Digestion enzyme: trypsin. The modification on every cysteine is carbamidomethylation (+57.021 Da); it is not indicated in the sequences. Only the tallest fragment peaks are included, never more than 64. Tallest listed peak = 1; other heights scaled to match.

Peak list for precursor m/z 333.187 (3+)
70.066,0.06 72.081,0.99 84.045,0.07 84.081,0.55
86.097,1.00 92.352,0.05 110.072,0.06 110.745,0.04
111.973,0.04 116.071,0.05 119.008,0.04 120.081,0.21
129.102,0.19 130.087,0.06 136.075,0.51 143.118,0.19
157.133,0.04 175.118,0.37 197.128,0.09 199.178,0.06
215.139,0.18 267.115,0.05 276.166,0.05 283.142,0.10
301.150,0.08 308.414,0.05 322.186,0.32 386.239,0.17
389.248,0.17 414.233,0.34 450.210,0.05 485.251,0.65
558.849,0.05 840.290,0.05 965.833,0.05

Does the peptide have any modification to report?
No modification to report.

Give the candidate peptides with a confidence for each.
1. KGDLVYFR 99%

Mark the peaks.
immonium L/I = 86.10 | immonium V = 72.08 | y3 = 485.25 | immonium K-NH3 = 84.08 | immonium Y = 136.08 | y1 = 175.12 | b4 = 414.23 | y2 = 322.19 | immonium F = 120.08 | a4 = 386.24 | b3-H2O = 283.14 | b3 = 301.15

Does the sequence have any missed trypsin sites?
1: after K1.